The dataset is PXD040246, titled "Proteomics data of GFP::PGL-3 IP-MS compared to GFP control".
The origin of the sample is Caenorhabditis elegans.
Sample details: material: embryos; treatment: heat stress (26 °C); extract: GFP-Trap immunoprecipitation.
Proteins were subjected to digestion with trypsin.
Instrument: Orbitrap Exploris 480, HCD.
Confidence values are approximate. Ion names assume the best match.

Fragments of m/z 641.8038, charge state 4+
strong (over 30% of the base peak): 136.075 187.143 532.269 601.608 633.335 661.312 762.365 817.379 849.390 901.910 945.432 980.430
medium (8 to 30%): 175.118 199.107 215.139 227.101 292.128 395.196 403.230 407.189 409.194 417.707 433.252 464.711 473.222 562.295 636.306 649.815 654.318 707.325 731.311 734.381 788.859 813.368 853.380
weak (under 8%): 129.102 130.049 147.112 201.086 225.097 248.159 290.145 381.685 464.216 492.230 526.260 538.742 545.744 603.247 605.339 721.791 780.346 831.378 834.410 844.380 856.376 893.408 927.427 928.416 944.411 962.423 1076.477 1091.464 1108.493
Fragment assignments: 129.10 [y1-H2O]; 136.08 [imm Y]; 147.11 [y1]; 248.16 [y2]; 381.69 [b6²⁺]; 433.25 [b3]; 562.30 [b4]; 601.61 [y14³⁺]; 605.34 [a5]; 633.34 [b5]; 649.82 [y10²⁺]; 707.33 [y11²⁺]; 734.38 [a6]; 762.37 [b6]; 780.35 [y12-NH3²⁺]; 788.86 [y12²⁺]; 844.38 [y13-H2O²⁺]; 853.38 [y13²⁺]; 901.91 [y14²⁺]
Sequence: RYLEAEPEYDEEEHREQITK, near certain, 99%
Bond coverage: 10 of 19; From protein: Vitellogenin-6 (vit-6, P18948); Protein positions: 1081-1100; Protein's organism: Caenorhabditis elegans